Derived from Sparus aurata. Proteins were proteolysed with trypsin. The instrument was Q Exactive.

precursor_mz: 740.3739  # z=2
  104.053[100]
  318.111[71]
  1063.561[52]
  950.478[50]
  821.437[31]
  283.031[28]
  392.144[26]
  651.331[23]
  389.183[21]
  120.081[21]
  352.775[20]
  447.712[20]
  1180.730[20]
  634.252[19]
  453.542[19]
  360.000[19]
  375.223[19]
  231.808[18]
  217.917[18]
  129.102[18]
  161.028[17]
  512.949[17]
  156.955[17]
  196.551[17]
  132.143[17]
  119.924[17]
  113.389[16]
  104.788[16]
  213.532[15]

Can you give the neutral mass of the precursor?
Computed: 1478.733 Da. Method: (m/z − 1.00728) × 2.

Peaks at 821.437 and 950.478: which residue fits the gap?
The residue mass of glutamate (E) is 129.043, which matches the gap of 129.041.

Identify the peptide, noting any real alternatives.
ADMVIEAVFEDIK
Confidence: 99%

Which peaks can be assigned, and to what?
{"y_3": 375.223, "y_5": 651.331, "y_7": 821.437, "y_8": 950.478, "y_9": 1063.561, "b_3": 318.111, "y_1-H2O": 129.102, "int(FED)": 392.144, "imm. M": 104.053, "imm. F": 120.081}

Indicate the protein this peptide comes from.
Trifunctional enzyme subunit alpha, mitochondrial (HADHA, A0A671Z208), residues 441 to 453.

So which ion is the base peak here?
For m/z 104.053, the assignment is imm. M: the immonium ion of methionine.